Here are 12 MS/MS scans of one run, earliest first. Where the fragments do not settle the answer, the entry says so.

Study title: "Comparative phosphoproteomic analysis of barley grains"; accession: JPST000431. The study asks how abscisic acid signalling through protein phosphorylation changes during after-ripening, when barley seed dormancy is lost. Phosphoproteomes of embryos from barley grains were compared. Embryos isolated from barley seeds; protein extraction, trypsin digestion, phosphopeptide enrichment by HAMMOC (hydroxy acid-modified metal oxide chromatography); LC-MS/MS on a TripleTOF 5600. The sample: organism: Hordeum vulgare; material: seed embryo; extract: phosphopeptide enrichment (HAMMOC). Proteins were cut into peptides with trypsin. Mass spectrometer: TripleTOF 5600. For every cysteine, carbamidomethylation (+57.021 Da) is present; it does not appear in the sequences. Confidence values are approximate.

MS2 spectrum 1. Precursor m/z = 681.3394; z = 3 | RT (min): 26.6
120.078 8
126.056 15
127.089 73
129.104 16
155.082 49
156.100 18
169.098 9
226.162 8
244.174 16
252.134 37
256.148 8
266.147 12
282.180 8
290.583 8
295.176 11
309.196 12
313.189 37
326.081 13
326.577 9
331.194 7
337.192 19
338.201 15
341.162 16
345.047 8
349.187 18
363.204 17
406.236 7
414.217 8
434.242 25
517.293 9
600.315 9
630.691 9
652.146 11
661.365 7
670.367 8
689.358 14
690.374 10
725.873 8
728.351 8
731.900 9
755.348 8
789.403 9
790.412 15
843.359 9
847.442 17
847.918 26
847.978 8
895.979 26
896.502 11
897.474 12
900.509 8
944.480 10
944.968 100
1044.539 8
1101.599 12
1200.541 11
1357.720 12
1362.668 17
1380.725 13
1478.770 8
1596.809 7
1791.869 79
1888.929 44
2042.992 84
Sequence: GPPPPAAPSAPLFSTDKS[Phospho]PK
Reliability: 75%
Other possibilities: GPPPPAAPSAPLFST[Phospho]DKSPK, 10%; GPPPPAAPSAPLFS[Phospho]TDKSPK, 5%
Localization is not certain.
Observed mass: 2040.996 Da
Peak annotations for the first candidate: {"imm F": 120.078, "a2": 127.089, "y1-H2O": 129.104, "b2": 155.082, "b3": 252.134, "int APL": 282.180, "y3-H3PO4": 313.189, "b4": 349.187, "int PPPA": 363.204, "int PPPAA": 434.242, "y6": 755.348, "y18++": 944.480, "y10-H3PO4": 1101.599}

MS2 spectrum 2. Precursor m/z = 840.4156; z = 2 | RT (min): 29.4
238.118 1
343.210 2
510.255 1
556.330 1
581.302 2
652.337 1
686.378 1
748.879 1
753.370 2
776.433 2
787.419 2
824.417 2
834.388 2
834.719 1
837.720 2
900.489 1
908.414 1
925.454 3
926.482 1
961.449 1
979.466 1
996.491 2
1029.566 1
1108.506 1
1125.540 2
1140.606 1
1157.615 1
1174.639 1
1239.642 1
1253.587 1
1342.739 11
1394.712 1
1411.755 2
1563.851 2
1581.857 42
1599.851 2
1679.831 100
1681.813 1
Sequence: LGS[Phospho]PAQELTFGRPAR
Reliability: 90%
Other possibilities: none close
Modified residues: phosphorylation on S3; Molecular formula: C70H115N22O24P; Observed mass: 1678.817 Da; Order not shown by the fragments: L1-S3, P4-A5, Q6-F10, G11-R12, P13-A14
Peak annotations: {"y3": 343.210, "y5": 556.330, "y6-NH3": 686.378, "b14++": 753.370, "y7-NH3": 787.419, "y8-NH3": 900.489, "y9-NH3": 1029.566, "y10-NH3": 1157.615, "y10": 1174.639, "b12-H3PO4": 1239.642, "y12": 1342.739, "y13-H3PO4": 1411.755, "parent": 1679.831}

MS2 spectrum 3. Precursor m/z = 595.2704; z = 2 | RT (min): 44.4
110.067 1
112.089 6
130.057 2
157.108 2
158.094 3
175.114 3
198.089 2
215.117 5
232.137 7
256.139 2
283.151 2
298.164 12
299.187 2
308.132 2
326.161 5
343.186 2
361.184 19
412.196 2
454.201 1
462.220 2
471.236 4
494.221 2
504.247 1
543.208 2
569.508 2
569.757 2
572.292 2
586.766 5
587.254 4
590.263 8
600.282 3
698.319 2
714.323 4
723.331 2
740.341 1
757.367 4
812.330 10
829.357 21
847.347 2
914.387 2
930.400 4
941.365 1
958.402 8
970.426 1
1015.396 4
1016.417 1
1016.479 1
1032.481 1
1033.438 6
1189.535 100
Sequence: RWQEGGDEGR
Reliability: 99%
Other possibilities: none close
Modified residues: none; Molecular formula: C48H72N18O18; Observed mass: 1188.526 Da; Order not shown by the fragments: Q3-E4, G9-R10
Peak annotations: {"y1-H2O": 157.108, "y1-NH3": 158.094, "y2-NH3": 215.117, "y2": 232.137, "b2-NH3": 326.161, "b2": 343.186, "y3": 361.184, "a4": 572.292, "parent-NH3++": 586.766, "y6": 590.263, "b4": 600.282, "b6": 714.323, "b7-NH3": 812.330, "b7": 829.357, "y8": 847.347, "a8": 930.400, "b8-NH3": 941.365, "b8": 958.402, "y9-NH3": 1016.417, "y9": 1033.438, "parent": 1189.535}

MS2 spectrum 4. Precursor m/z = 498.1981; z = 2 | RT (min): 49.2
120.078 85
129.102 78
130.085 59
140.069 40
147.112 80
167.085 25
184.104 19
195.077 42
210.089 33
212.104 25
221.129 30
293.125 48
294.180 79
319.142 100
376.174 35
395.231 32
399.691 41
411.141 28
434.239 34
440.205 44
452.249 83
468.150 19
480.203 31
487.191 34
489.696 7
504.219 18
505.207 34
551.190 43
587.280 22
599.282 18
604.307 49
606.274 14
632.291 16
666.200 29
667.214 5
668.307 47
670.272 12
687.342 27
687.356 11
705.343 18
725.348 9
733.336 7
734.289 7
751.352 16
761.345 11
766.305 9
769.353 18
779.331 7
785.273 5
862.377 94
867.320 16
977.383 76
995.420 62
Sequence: QTS[Phospho]M[Oxidation]GTFK
Reliability: 75%
Other possibilities: QT[Phospho]SM[Oxidation]GTFK, 25%
Localization is not certain.
Observed mass: 994.382 Da
Peak annotations for the first candidate: {"imm F": 120.078, "y1-H2O": 129.102, "y1-NH3": 130.085, "y1": 147.112, "b2-H2O": 212.104, "y2": 294.180, "y3": 395.231, "y4-H2O": 434.239, "y4": 452.249, "y5": 599.282, "y6-H3PO4": 668.307, "y7-H3PO4": 769.353, "y7": 867.320}

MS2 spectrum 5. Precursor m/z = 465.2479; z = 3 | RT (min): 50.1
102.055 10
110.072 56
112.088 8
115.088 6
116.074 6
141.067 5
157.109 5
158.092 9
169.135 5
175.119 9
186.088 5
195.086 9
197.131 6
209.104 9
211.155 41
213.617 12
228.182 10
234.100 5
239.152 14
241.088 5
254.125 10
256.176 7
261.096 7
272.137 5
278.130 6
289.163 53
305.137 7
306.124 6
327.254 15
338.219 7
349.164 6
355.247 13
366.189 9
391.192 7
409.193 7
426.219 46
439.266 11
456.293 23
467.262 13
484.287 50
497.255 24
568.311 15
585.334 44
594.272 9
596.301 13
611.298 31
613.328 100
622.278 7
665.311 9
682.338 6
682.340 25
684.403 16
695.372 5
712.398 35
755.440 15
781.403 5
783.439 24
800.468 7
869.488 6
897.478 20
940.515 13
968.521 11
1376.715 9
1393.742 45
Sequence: RVVEEVANAHGGR
Reliability: 99%
Other possibilities: none close
Modified residues: none; Molecular formula: C57H96N22O19; Observed mass: 1392.722 Da; Order not shown by the fragments: R1-V2
Peak annotations: {"imm E": 102.055, "imm H": 110.072, "imm R-NH3": 112.088, "y1-H2O": 157.109, "y1-NH3": 158.092, "y1": 175.119, "int AN": 186.088, "int HG": 195.086, "int AH": 209.104, "y4++": 213.617, "a2": 228.182, "b2-NH3": 239.152, "b2": 256.176, "y3-NH3": 272.137, "y3": 289.163, "a3": 327.254, "b3-NH3": 338.219, "b3": 355.247, "y4-NH3": 409.193, "y4": 426.219, "a4": 456.293, "b4-NH3": 467.262, "b4": 484.287, "y5": 497.255, "a5": 585.334, "y6-NH3": 594.272, "b5-NH3": 596.301, "y6": 611.298, "b5": 613.328, "y7-NH3": 665.311, "y7": 682.338, "a6": 684.403, "b6-NH3": 695.372, "b6": 712.398, "a7": 755.440, "y8": 781.403, "b7": 783.439, "a8": 869.488, "b8": 897.478, "a9": 940.515, "b9": 968.521}

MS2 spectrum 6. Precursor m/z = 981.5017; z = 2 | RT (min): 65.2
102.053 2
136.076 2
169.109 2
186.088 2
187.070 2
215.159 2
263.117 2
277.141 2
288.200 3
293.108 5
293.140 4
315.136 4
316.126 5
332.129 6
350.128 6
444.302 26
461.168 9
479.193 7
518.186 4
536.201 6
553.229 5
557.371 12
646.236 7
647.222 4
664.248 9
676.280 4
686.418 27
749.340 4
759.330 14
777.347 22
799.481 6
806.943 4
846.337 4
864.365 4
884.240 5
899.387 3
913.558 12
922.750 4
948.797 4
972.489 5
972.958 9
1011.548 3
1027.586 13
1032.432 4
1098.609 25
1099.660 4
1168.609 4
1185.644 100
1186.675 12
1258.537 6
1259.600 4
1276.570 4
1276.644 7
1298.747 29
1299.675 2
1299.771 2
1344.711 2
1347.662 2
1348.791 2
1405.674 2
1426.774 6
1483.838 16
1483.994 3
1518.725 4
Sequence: EGYEGQISANNIEIGVIR
Reliability: 99%
Other possibilities: none close
Modified residues: none; Molecular formula: C84H136N24O30; Observed mass: 1960.989 Da; Order not shown by the fragments: E1-G2, N11-I12, G15-V16, I17-R18
Peak annotations: {"imm Y": 136.076, "int GQ": 186.088, "b2": 187.070, "y2": 288.200, "b3-H2O": 332.129, "b3": 350.128, "y4": 444.302, "b4-H2O": 461.168, "b5-H2O": 518.186, "b5": 536.201, "y5": 557.371, "b6-H2O": 646.236, "b6-NH3": 647.222, "b6": 664.248, "y6": 686.418, "a7": 749.340, "b7-H2O": 759.330, "b7": 777.347, "y15++": 806.943, "b8": 864.365, "y8": 913.558, "parent-H2O++": 972.489, "y9": 1027.586, "b10-NH3": 1032.432, "y10": 1098.609, "y11-NH3": 1168.609, "y11": 1185.644, "b12": 1276.570, "y12": 1298.747, "y13": 1426.774, "y14": 1483.838, "b14": 1518.725}

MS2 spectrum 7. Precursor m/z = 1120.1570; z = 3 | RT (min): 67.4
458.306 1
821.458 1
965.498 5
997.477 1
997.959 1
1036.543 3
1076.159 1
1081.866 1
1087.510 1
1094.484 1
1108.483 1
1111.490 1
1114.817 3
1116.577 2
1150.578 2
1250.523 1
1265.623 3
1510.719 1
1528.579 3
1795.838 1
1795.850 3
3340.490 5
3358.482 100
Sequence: QGTEADTATHVSS[Phospho]PTPTSNMDNAGSYAEAVLR
Reliability: 65%
Other possibilities: QGTEADTATHVS[Phospho]SPTPTSNMDNAGSYAEAVLR, 20%
Localization is not certain.
Observed mass: 3357.449 Da
Peak annotations for the first candidate: {"y4": 458.306, "y7": 821.458, "y9": 965.498, "y19++": 997.477, "y10": 1036.543, "parent-H3PO4+++": 1087.510, "b11-NH3": 1094.484, "b11": 1111.490, "y11": 1150.578, "y12": 1265.623, "y14": 1510.719, "y17": 1795.838, "parent": 3358.482}

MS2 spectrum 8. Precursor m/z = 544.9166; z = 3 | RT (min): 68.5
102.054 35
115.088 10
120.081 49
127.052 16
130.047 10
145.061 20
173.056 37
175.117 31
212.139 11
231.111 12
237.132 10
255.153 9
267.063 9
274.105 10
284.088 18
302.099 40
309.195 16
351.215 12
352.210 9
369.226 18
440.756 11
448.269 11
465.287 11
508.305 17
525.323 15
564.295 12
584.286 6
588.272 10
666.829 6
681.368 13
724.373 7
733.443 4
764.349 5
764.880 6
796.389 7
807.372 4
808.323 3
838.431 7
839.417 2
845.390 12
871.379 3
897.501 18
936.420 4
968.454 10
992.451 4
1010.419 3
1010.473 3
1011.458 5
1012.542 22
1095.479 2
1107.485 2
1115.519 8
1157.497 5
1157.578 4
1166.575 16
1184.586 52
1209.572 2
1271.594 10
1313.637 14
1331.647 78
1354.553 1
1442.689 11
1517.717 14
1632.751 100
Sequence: DGEFGDDSERPPRR
Reliability: 99%
Other possibilities: none close
Modified residues: none; Molecular formula: C66H101N23O26; Observed mass: 1631.728 Da; Order not shown by the fragments: G5-D6, S8-R10, P11-R13
Peak annotations: {"imm E": 102.054, "imm F": 120.081, "a2": 145.061, "b2": 173.056, "y1": 175.117, "a3": 274.105, "b3-H2O": 284.088, "b3": 302.099, "int RPP": 351.215, "y4-NH3": 508.305, "y4": 525.323, "y10-NH3++": 584.286, "y7": 897.501, "y8": 1012.542, "y10-H2O": 1166.575, "y10": 1184.586, "y11-H2O": 1313.637, "y11": 1331.647, "y12-H2O": 1442.689, "y13": 1517.717}

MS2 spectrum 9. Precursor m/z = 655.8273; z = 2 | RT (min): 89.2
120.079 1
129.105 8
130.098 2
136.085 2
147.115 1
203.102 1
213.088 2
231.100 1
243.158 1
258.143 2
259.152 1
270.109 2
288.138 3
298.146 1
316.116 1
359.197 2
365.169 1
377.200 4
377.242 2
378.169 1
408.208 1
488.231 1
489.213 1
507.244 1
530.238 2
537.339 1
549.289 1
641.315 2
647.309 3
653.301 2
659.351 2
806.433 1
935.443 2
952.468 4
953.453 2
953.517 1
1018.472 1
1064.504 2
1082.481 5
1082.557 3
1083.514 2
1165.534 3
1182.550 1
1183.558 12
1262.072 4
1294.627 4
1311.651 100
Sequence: KTEGELFETEK
Reliability: 90%
Other possibilities: none close
Modified residues: none; Molecular formula: C57H91N13O22; Observed mass: 1309.640 Da; Order not shown by the fragments: T2-E3, G4-E8, T9-E10
Peak annotations: {"imm F": 120.079, "y1": 147.115, "y2-H2O": 258.143, "b3": 359.197, "y3": 377.200, "y4-H2O": 488.231, "y4-NH3": 489.213, "b6-NH3": 641.315, "parent-NH3++": 647.309, "y8-NH3": 935.443, "y8": 952.468, "b9-NH3": 1018.472, "y9-NH3": 1064.504, "y10-NH3": 1165.534, "y10": 1182.550}

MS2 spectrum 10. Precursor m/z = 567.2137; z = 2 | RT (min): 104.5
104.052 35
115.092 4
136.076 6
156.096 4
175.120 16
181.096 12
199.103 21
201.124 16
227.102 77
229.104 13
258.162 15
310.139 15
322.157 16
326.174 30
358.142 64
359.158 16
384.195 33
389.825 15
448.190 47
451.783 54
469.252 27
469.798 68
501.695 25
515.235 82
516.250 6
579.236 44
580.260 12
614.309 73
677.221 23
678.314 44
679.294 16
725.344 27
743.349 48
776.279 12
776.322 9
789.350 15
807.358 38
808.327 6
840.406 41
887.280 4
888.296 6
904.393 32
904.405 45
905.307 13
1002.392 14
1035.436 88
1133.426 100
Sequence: MPEVMGS[Phospho]M[Oxidation]R
Reliability: 90%
Other possibilities: MPEVM[Oxidation]GS[Phospho]MR, 10%
Localization is not certain.
Modified residues: phosphorylation on S7 and oxidation on M8; Molecular formula: C41H73N12O17PS3; Observed mass: 1132.413 Da; Order not shown by the fragments: M5-S7
Peak annotations for the first candidate: {"imm M": 104.052, "y1": 175.120, "b2": 229.104, "y2": 322.157, "int PEV": 326.174, "b3": 358.142, "y4-H3PO4": 448.190, "y8++": 501.695, "y5-H3PO4": 579.236, "y5": 677.221, "y6-H3PO4": 678.314, "y6": 776.279, "y7-H3PO4": 807.358, "y7-NH3": 888.296, "y8-H3PO4": 904.405, "y8": 1002.392, "parent": 1133.426}

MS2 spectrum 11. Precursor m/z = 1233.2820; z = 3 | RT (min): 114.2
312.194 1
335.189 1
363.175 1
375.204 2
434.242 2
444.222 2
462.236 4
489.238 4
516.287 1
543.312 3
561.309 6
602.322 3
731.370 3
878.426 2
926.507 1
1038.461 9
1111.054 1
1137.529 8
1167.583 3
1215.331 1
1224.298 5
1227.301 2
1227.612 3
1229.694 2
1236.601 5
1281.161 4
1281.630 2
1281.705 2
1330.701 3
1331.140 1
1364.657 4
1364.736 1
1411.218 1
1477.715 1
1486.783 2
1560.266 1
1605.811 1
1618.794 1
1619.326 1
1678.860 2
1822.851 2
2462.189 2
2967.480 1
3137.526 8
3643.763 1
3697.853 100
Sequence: GSAFVVPPGHPVVEISSSQGSSNLQVVCFEINAER
Reliability: 90%
Other possibilities: none close
Modified residues: only the fixed ones; Molecular formula: C161H253N45O53S; Observed mass: 3696.824 Da; Order not shown by the fragments: G1-V5, P7-I15, S16-Q19, G20-N23, A33-R35
Peak annotations: {"y3": 375.204, "b5-H2O": 444.222, "b5": 462.236, "y4": 489.238, "b6": 561.309, "y5": 602.322, "y6": 731.370, "y7": 878.426, "y8": 1038.461, "b23++": 1111.054, "y9": 1137.529, "b24++": 1167.583, "parent-H2O+++": 1227.301, "parent-NH3+++": 1227.612, "y10": 1236.601, "b26++": 1281.161, "b27++": 1330.701, "y11": 1364.657, "b15": 1486.783, "y29-H2O++": 1560.266, "y30++": 1618.794, "y16": 1822.851, "b25": 2462.189, "b29": 2967.480, "y29": 3137.526}

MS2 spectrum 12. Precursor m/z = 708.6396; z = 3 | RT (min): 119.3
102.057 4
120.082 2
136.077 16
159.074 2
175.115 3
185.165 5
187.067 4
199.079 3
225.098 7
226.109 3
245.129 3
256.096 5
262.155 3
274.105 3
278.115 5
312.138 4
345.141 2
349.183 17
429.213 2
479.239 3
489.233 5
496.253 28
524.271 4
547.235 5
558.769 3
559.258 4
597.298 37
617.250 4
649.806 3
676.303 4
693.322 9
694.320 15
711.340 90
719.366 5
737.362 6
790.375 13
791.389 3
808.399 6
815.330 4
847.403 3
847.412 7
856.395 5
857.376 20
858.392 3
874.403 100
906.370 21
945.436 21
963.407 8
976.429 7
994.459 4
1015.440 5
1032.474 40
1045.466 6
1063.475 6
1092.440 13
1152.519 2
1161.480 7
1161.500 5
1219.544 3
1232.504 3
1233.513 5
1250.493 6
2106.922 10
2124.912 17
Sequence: VISHSS[Phospho]SGAGESAYNTFSSR
Reliability: 30%
Other possibilities: VISHS[Phospho]SSGAGESAYNTFSSR, 25%; VISHSSS[Phospho]GAGESAYNTFSSR, 25%; VIS[Phospho]HSSSGAGESAYNTFSSR, 20%
Localization is not certain.
Observed mass: 2122.897 Da
Peak annotations for the first candidate: {"imm F": 120.082, "imm Y": 136.077, "a2": 185.165, "int SH": 225.098, "y2-NH3": 245.129, "y2": 262.155, "int GES": 274.105, "int YN": 278.115, "int AGES": 345.141, "y3": 349.183, "y4": 496.253, "y5": 597.298, "y6-H2O": 693.322, "y6-NH3": 694.320, "y6": 711.340, "b8-H3PO4": 737.362, "b9-H3PO4": 808.399, "y7-H2O": 856.395, "y7-NH3": 857.376, "y7": 874.403, "b9": 906.370, "y8": 945.436, "b10": 963.407, "b11-H3PO4": 994.459, "y9-NH3": 1015.440, "y9": 1032.474, "b11": 1092.440, "b13-H3PO4": 1152.519, "y10": 1161.500, "b13-H2O": 1232.504, "b13": 1250.493}